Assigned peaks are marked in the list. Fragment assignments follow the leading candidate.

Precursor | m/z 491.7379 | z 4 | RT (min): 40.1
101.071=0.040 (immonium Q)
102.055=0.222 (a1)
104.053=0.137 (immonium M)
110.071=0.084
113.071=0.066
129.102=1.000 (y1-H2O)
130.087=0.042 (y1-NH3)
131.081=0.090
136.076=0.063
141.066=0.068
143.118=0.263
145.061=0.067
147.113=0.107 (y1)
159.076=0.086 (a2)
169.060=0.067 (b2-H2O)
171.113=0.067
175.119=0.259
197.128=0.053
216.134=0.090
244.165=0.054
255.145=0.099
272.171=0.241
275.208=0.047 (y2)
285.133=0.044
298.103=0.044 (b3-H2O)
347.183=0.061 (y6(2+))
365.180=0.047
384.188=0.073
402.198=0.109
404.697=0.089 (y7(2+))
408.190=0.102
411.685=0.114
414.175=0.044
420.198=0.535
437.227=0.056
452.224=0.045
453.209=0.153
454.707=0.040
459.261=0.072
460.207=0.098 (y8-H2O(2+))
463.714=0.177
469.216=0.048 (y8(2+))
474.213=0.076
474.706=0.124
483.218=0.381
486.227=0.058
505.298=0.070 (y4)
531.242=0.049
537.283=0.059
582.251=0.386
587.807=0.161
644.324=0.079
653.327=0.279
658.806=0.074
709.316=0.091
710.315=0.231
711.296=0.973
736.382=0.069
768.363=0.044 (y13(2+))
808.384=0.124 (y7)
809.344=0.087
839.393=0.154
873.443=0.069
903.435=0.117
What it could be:
1) EGELNDKQLEDGMTEKK - fairly confident, 90%
PTMs: none | Formula: C80H134N22O33S | Monoisotopic mass: 1962.9204 Da | Backbone bonds with an ion: 7 of 16 | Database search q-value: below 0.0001 | Observed mass: 1962.922 Da | Residues whose order the peaks leave open: E1-L4, N5-L9, G12-M13, T14-E15

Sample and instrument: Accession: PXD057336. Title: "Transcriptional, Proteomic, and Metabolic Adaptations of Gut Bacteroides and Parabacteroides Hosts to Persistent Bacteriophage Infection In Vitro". Cleaved with trypsin. Instrument: Orbitrap Exploris 480; fragmentation: HCD.